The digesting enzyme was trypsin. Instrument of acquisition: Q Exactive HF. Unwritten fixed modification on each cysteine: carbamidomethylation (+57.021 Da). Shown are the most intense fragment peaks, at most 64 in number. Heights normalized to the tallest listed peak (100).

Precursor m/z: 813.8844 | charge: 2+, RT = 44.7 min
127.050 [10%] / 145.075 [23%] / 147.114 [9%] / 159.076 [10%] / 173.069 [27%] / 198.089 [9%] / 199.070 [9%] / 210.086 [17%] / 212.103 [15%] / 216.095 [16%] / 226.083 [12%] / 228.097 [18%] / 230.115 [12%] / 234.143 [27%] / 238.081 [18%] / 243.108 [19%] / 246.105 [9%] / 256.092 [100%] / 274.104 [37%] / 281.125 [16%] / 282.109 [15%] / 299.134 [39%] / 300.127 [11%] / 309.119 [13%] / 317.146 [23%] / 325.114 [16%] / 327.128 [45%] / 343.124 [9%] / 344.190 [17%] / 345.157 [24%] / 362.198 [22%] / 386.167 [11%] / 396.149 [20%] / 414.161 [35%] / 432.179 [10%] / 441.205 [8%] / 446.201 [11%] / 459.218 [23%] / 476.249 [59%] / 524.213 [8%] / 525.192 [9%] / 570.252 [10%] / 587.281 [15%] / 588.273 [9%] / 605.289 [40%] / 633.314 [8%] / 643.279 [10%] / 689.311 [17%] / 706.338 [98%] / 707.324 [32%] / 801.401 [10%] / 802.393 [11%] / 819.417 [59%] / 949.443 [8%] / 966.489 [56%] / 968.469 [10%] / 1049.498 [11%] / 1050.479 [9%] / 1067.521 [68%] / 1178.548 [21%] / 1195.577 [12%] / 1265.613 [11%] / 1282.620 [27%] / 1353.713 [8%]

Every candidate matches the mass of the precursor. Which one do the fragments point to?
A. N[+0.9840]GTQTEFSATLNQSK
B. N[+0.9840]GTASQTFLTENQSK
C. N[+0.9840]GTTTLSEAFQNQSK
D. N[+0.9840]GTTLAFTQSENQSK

Best fit: B
For the b and y ions, the match counts are 5 for A, 13 for B, 5 for C and 7 for D.

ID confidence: firm
Annotation: b3-H2O (256.092), y6 (706.338), y9 (1067.521), y7 (819.417), y4 (476.249), y8 (966.489), b4-H2O (327.128), y5 (605.289), int. SQT-H2O (299.134), b3 (274.104), b5-H2O (414.161), y2 (234.143), y11 (1282.620), int. SQT (317.146), y4-NH3 (459.218), y3 (362.198), y10-NH3 (1178.548), int. NQ (243.108), y3-H2O (344.190), y6-NH3 (689.311), int. QT-H2O (212.103), y5-H2O (587.281), y10 (1195.577), int. QT (230.115), y11-NH3 (1265.613), y7-NH3 (802.393), int. GT (159.076), b7-H2O (643.279), y7-H2O (801.401), b5 (432.179), a3 (246.105), y5-NH3 (588.273), y1 (147.114), y11-NH3++ (633.314)